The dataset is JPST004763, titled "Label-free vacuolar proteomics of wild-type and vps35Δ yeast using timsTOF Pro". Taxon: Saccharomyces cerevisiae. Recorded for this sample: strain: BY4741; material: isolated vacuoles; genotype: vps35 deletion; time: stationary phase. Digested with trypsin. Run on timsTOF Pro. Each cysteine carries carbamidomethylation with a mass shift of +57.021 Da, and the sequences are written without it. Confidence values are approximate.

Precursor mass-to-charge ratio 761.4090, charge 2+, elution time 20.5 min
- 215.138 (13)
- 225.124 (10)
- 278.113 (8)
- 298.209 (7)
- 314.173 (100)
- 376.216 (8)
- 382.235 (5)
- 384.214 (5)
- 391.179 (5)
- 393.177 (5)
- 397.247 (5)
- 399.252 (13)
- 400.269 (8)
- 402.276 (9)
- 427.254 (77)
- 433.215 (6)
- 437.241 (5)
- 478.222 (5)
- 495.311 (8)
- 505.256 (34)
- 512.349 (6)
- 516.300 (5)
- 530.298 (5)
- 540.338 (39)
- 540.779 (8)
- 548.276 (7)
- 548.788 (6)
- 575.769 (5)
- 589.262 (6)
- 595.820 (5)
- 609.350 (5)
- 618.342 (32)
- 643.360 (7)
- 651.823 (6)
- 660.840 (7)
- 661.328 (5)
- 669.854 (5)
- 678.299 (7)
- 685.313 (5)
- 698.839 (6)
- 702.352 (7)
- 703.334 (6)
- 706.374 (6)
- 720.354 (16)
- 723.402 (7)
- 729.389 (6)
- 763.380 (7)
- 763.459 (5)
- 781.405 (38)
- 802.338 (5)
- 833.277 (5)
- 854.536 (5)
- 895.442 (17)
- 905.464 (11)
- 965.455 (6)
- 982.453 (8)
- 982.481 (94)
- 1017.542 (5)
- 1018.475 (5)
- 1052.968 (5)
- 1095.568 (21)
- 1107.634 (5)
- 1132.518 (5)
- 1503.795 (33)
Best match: AIELLSNYLETQK
Probability correct: 99%
Close rivals: none
Modified residues: none; Molecular formula: C68H112N16O23; Calculated mass: 1520.8086 Da; Protein: KH domain-containing protein YLL032C (YLL032C, Q07834); Protein positions: 697-709; Protein's organism: Saccharomyces cerevisiae; Observed mass: 1520.803 Da; Residues whose order the peaks leave open: A1-E3, T11-K13
Peak assignments: int(NY) at 278.11 | b_3 at 314.17 | y_3 at 376.22 | b_4 at 427.25 | y_4 at 505.26 | b_5 at 540.34 | y_9++ at 548.28 | y_10-H2O++ at 595.82 | b_6-H2O at 609.35 | y_5 at 618.34 | y_11-NH3++ at 660.84 | b_7-H2O at 723.40 | y_6-H2O at 763.38 | y_6 at 781.41 | y_7 at 895.44 | y_8-NH3 at 965.46 | y_8 at 982.48 | b_9 at 1017.54 | y_9 at 1095.57